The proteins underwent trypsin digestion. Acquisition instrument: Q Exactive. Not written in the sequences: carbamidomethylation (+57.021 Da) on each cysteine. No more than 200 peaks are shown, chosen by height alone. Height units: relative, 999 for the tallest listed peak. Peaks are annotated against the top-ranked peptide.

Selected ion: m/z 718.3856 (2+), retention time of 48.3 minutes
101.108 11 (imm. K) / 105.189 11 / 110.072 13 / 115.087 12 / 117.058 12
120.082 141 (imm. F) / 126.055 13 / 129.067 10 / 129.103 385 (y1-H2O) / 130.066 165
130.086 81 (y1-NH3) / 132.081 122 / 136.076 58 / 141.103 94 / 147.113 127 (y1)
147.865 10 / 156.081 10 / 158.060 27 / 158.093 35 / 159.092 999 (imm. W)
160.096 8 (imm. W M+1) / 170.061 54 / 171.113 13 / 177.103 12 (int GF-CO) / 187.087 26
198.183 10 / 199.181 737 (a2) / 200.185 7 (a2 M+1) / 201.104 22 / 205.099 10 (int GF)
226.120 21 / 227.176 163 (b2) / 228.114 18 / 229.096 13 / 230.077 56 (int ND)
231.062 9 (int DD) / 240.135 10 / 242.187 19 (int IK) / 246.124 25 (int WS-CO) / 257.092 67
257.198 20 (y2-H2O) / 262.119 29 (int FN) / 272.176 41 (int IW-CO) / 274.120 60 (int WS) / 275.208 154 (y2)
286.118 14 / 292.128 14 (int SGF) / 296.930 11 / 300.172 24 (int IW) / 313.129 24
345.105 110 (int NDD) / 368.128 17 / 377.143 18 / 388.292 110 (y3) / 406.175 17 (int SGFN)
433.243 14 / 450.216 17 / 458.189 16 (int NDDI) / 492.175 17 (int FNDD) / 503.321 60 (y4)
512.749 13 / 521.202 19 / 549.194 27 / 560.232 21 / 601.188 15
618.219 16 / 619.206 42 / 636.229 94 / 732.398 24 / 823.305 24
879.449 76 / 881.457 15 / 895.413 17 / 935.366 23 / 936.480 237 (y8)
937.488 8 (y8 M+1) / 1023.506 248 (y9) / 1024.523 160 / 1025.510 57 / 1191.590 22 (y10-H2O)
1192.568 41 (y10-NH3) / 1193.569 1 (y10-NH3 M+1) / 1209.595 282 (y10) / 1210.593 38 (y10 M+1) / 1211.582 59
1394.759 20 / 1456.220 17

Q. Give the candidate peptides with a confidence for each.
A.
#1 IIWSGFNDDIKK, 0.99